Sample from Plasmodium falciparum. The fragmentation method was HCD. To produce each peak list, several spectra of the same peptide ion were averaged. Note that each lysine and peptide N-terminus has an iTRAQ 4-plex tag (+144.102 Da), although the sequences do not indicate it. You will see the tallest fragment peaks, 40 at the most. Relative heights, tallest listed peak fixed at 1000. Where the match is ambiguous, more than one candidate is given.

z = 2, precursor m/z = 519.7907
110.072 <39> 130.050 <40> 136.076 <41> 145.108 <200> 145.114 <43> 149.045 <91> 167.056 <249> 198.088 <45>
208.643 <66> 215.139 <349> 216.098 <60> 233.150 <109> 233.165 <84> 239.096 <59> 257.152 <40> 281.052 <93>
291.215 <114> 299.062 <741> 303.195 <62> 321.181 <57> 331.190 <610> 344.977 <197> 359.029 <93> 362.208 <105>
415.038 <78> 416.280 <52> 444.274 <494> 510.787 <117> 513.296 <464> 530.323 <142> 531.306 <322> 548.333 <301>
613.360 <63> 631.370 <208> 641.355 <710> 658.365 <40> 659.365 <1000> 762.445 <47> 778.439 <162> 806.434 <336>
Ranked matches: {"WISQFLT": "firm, 99%"}
Molecular formula: C48[13C]3H75N10[15N]O12 | Theoretical neutral mass: 1037.5668 Da | Cleavages seen: 5 of 6 | Residues the ladder does not order: L6-T7
Peaks accounted for: 145.108 tag ion; 198.088 internal-SQ-H2O; 215.139 y2-H2O; 216.098 internal-SQ; 233.150 y2; 303.195 a1; 331.190 b1; 362.208 y3-H2O; 416.280 a2; 444.274 b2; 510.787 precursor-H2O 2+; 513.296 b3-H2O; 531.306 b3; 631.370 a4; 641.355 b4-H2O; 659.365 b4; 778.439 a5; 806.434 b5